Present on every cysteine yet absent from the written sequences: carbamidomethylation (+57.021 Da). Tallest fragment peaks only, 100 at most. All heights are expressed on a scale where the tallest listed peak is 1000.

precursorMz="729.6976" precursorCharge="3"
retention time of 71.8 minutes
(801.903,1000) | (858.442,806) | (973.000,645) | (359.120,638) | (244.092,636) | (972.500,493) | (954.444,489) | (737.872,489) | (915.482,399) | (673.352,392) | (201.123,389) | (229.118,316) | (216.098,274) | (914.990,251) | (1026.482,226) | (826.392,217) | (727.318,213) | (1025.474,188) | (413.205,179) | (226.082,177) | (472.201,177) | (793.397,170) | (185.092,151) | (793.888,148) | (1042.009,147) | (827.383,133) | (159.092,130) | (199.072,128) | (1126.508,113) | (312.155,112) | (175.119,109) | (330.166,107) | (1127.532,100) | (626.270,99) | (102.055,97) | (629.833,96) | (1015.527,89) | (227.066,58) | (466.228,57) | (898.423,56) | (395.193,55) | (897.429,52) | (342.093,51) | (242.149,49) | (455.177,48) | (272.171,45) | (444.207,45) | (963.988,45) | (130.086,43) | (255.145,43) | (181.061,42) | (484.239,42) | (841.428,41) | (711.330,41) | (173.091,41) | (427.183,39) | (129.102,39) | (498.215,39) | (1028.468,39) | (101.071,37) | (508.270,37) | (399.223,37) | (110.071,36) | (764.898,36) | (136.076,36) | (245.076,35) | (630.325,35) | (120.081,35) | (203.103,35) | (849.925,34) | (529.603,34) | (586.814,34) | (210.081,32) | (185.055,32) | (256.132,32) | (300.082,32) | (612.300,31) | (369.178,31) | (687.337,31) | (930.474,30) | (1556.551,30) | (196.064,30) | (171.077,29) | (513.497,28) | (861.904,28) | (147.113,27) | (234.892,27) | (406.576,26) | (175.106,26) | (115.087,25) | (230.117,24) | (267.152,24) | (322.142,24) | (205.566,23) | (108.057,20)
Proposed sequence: NEDLLQESSRPGQAYQVPR, probability 99%
Chemical formula: C92H147N29O33
Calculated monoisotopic mass: 2186.0716 Da
Mass error: -0.3 ppm
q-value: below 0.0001
Protein: 28S rRNA (cytosine-C(5))-methyltransferase (Nsun5, Q8K4F6)
Protein positions: 118-136
Species: Mus musculus
Observed mass: 2186.071 Da
Ion assignments:
imm(Q)	101.071
imm(E)	102.055
imm(Y)	136.076
y1	175.119
internal DL-CO	201.123
a2	216.098
b2-H2O	226.082
b2-NH3	227.066
internal DL	229.118
internal LQ	242.149
b2	244.092
internal ED	245.076
y2-NH3	255.145
y2	272.171
b3-NH3	342.093
b3	359.120
a4	444.207
b4-NH3	455.177
b4	472.201
y9++	508.270
y11++	629.833
y12++	673.352
y13++	737.872
y14-NH3++	793.397
y14++	801.903
y15-NH3++	849.925
y15++	858.442
y16++	914.990
y17-NH3++	963.988
y17++	972.500
y17++ isotope	973.000
y9	1015.527

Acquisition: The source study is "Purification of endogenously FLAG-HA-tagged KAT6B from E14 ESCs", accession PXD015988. This sample is of Mus musculus origin. Experimental condition: strain: E14 embryonic stem cells; material: nuclear extract; genotype: endogenous N-terminal FLAG-HA-tagged Kat6b; treatment: FLAG affinity purification, bait KAT6B; extract: anti-FLAG pull-down eluate, in-gel trypsin digest. Digestion protease: trypsin. Acquisition details: instrument Orbitrap Fusion Lumos, fragmentation HCD.